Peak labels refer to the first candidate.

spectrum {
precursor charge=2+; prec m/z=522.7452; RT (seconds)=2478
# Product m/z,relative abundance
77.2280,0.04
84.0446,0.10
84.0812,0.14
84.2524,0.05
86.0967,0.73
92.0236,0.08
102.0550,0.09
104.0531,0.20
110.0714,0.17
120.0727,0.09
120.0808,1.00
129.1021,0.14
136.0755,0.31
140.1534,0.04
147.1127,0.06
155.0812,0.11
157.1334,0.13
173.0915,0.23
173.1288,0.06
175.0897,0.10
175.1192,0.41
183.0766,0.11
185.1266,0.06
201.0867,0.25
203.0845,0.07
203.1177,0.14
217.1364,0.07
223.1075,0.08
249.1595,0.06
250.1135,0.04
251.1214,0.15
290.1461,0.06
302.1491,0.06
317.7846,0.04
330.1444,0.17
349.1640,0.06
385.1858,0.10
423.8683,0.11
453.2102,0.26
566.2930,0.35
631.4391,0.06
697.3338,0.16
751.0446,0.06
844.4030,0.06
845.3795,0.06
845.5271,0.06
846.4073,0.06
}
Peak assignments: 175.1192 [y1]; 290.1461 [y2]; 453.2102 [y3]; 566.2930 [y4]; 697.3338 [y5]; 844.4030 [y6]; 201.0867 [b2]; 183.0766 [b2-H2O]; 330.1444 [b3-H2O]; 102.0550 [a1]; 173.0915 [a2]; 84.0446 [imm. E-H2O]; 86.0967 [imm. L/I]; 104.0531 [imm. M]; 120.0808 [imm. F]; 136.0755 [imm. Y]
Candidate: EAFMLYDR
Probability: 99%
Modified residues: none
Formula: C47H69N11O14S
Calculated monoisotopic mass: 1043.4746 Da
Precursor mass error: +1.2 ppm
Matched intensity: 64%
Bond coverage: 6 of 7
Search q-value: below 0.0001
Measured neutral mass: 1043.476 Da

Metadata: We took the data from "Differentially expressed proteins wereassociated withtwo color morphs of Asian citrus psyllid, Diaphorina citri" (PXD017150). Taxon: Diaphorina citri. The proteins were cleaved with trypsin. Spectra were acquired on Q Exactive.